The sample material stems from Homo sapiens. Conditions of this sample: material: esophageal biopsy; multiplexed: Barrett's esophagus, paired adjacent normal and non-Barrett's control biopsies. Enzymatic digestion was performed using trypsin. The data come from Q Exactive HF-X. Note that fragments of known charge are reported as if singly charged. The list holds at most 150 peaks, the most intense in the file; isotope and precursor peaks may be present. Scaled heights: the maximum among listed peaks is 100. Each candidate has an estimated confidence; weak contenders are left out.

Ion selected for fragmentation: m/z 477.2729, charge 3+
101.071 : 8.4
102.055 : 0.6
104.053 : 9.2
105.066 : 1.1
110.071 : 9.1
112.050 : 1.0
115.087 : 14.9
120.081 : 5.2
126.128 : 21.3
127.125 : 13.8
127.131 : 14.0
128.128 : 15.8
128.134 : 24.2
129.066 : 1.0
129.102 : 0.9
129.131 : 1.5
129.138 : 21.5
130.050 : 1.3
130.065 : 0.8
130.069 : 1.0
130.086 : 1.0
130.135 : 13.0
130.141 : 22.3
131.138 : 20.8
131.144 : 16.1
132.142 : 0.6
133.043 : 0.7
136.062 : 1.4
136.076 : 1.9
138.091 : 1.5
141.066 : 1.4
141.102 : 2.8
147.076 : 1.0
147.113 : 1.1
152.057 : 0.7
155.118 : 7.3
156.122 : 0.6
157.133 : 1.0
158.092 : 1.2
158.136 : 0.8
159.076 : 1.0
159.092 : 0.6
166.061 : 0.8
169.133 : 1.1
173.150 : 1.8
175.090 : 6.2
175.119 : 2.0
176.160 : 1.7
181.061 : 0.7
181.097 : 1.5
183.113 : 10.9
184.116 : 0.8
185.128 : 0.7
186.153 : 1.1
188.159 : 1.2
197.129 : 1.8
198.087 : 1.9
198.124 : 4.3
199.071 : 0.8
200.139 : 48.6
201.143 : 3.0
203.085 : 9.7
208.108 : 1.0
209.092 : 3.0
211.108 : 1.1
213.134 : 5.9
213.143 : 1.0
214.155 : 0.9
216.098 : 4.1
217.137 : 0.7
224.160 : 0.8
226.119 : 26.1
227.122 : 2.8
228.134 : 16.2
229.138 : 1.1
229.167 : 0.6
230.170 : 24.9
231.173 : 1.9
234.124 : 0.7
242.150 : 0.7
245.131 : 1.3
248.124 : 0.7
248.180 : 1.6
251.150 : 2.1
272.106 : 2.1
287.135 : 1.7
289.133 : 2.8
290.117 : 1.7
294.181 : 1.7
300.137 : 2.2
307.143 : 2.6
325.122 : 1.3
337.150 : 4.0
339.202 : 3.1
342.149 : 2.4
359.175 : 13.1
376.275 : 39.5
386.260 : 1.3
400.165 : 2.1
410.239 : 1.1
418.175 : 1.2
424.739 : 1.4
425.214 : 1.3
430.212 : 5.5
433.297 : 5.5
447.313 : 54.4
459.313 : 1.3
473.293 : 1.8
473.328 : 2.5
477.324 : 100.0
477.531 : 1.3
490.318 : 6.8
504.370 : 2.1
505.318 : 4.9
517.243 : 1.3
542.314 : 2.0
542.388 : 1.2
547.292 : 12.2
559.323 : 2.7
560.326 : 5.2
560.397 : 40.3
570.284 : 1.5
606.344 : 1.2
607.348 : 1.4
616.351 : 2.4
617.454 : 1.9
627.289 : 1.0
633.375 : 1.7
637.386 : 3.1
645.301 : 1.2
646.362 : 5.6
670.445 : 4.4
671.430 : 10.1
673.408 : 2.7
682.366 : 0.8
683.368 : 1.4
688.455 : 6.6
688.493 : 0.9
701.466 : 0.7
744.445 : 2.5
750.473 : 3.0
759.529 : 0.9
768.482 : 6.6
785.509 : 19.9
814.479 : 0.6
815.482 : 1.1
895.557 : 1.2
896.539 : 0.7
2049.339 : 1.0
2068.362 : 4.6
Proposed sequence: NLMASQPQLAK[+229.1629]
Est. probability: 99%
Other candidates: none found
PTMs: a TMT 6/10/11-plex tag on K11; Elemental formula: C59[13C]4H109N16[15N]O18S; Calculated mass: 1428.7962 Da; Mass error: +0.5 ppm; Backbone bonds with an ion: 9 of 10; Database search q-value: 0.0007; Protein match: Plakophilin-1 (PKP1, Q13835); Residues: 667-677; Order taken from the database: N1-L2
Fragment assignments: {"101.071": "Imm-Q", "104.053": "Imm-M", "126.128": "tag reporter", "127.125": "tag reporter", "127.131": "tag reporter", "128.128": "tag reporter", "128.134": "tag reporter", "129.131": "tag reporter", "129.138": "tag reporter", "130.135": "tag reporter", "130.141": "tag reporter", "131.138": "tag reporter", "131.144": "tag reporter", "132.142": "tag reporter+i", "141.066": "int(AS-H2O)", "157.133": "int(LA-CO)", "159.076": "int(AS)", "175.090": "int(MA-CO)", "185.128": "int(LA)", "198.087": "int(SQ-H2O)", "198.124": "int(QP-CO)", "200.139": "a2", "201.143": "a2+i", "203.085": "int(MA)", "211.108": "b2-NH3", "214.155": "int(QL-CO)", "216.098": "int(SQ)", "217.137": "int(LM-CO)", "224.160": "y2²⁺", "226.119": "int(QP)", "227.122": "int(QP)+i", "228.134": "b2", "229.138": "b2+i", "230.170": "whole tag", "231.173": "whole tag+i", "242.150": "int(QL)", "245.131": "int(LM)", "272.106": "int(MAS-H2O)", "287.135": "int(ASQ)", "290.117": "int(MAS)", "339.202": "int(PQL)", "342.149": "b3-NH3", "359.175": "b3", "376.275": "y1", "410.239": "int(PQLA)", "418.175": "int(MASQ)", "430.212": "b4", "447.313": "y2", "517.243": "b5", "542.388": "y3-H2O", "560.397": "y3", "627.289": "b6-H2O", "645.301": "b6", "670.445": "y4-H2O", "671.430": "y4-NH3", "688.455": "y4", "768.482": "y5-NH3", "785.509": "y5", "896.539": "y6-NH3"}